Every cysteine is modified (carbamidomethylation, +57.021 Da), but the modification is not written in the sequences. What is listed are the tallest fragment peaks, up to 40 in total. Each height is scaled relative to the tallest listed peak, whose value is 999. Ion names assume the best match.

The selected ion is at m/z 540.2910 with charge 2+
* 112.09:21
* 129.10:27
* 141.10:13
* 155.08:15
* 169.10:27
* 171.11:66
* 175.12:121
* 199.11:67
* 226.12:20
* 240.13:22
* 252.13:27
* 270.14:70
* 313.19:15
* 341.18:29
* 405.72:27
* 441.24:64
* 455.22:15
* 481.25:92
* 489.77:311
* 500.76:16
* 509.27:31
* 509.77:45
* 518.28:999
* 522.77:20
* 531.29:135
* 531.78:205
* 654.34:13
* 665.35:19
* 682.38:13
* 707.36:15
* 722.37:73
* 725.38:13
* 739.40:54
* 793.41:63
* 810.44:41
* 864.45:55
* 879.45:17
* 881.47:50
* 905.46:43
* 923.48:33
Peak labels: 175.12 -> y1 +R, 682.38 -> y5, 739.40 -> y6 +G, 810.44 -> y7 +A, 405.72 -> y7^2+, 881.47 -> y8 +A, 441.24 -> y8^2+, 489.77 -> y9^2+ +P, 199.11 -> b2 +TP, 270.14 -> b3 +A, 341.18 -> b4 +A, 455.22 -> b6 +GG, 905.46 -> b9 +FFR, 665.35 -> y5-NH3, 722.37 -> y6-NH3, 793.41 -> y7-NH3, 864.45 -> y8-NH3, 481.25 -> y9-NH3^2+, 252.13 -> b3-H2O, 171.11 -> a2, 313.19 -> a4, 531.29 -> p-H2O^2+, 531.78 -> p-NH3^2+, 141.10 -> internal-PA-CO, 169.10 -> internal-PA, 240.13 -> internal-PAA, 112.09 -> imm(R-NH3)
Peptide call: TPAAGGFFRR
Probability: 0.99
Modified residues: none
Calculated monoisotopic mass: 1078.5672 Da
Explained intensity: 58%
Measured neutral mass: 1078.567 Da

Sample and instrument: Sample conditions: run type: standard. Method used for fragmentation: HCD. No biological sample was used; the peptides were synthesised.